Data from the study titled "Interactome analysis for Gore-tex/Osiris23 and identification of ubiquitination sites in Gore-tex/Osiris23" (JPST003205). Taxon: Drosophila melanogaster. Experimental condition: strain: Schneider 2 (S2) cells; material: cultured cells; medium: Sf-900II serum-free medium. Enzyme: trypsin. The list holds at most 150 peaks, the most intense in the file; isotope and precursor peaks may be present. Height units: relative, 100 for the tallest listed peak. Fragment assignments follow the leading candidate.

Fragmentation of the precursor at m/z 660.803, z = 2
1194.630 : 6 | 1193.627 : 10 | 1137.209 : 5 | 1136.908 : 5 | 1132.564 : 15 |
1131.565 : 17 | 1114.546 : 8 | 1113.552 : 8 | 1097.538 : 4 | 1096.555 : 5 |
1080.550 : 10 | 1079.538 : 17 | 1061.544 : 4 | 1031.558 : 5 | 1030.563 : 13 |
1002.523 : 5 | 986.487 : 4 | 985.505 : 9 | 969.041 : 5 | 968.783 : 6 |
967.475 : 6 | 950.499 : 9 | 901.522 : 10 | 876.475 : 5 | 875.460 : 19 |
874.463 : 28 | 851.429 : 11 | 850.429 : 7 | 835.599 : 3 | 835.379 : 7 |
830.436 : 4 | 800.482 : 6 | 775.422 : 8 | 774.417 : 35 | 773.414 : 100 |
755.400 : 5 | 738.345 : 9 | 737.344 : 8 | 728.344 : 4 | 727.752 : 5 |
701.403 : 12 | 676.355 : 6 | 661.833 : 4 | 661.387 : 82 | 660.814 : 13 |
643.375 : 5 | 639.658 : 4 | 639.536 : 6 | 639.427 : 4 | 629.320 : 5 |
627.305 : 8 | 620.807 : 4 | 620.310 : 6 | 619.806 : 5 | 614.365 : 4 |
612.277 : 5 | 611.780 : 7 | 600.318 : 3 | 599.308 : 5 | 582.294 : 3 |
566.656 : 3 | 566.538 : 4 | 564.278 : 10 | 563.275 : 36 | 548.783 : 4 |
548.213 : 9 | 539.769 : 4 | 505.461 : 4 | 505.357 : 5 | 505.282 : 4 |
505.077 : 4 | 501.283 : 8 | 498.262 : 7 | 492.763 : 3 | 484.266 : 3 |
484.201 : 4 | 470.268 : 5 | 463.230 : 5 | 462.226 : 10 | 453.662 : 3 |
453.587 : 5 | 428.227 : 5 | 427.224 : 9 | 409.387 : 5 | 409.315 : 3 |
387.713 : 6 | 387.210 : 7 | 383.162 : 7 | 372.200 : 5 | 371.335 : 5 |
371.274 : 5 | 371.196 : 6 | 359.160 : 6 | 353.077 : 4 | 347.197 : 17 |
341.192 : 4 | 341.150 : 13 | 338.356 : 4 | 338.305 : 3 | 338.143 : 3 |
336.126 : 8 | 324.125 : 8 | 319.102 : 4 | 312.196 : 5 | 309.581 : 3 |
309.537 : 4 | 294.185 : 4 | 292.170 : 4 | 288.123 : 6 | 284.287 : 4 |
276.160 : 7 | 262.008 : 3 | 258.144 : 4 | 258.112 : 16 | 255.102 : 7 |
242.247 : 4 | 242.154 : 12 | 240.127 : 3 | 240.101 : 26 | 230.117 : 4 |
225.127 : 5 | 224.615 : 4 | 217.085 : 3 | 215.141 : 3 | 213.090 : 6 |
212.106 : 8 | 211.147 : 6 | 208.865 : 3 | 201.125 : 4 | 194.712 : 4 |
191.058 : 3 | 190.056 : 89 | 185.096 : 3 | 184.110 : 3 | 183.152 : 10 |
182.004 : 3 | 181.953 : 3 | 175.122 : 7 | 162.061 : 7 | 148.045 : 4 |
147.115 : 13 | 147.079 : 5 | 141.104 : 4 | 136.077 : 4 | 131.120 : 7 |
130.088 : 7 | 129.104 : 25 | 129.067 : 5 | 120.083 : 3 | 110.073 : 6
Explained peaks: 129.104 is y1-H2O, 130.088 is y1-NH3, 147.115 is y1, 162.061 is a1, 190.056 is b1, 191.058 is b1 iso1, 255.102 is b2-CH4SO, 276.160 is y2, 288.123 is internal TDA, 294.185 is internal TPI-H2O, 312.196 is internal TPI, 319.102 is b2, 341.150 is internal EQT-H2O, 347.197 is y3, 359.160 is internal EQT, 383.162 is b3-CH4SO, 387.210 is y7++, 387.713 is y7++ iso1, 427.224 is internal PITD, 428.227 is internal PITD iso1, 462.226 is y4, 463.230 is y4 iso1, 492.763 is y9-H2O++, 498.262 is internal PITDA, 548.213 is b4, 563.275 is y5, 564.278 is y5 iso1, 627.305 is internal PITDAE, 660.814 is prec++, 676.355 is y6, 755.400 is y7-H2O, 773.414 is y7, 774.417 is y7 iso1, 775.422 is y7 iso2, 874.463 is y8, 875.460 is y8 iso1, 985.505 is y9-NH3, 1002.523 is y9, 1113.552 is y10-H2O, 1131.565 is y10, 1132.564 is y10 iso1
Possible sequences:
1) [Acetyl]-M[Oxidation]EQTPITDAEK | 99%
Formula: C54H89N13O23S
Theoretical neutral mass: 1319.5915 Da
Share of listed intensity explained: 47%
Cleavages seen: 10 of 10
Protein's organism: Drosophila melanogaster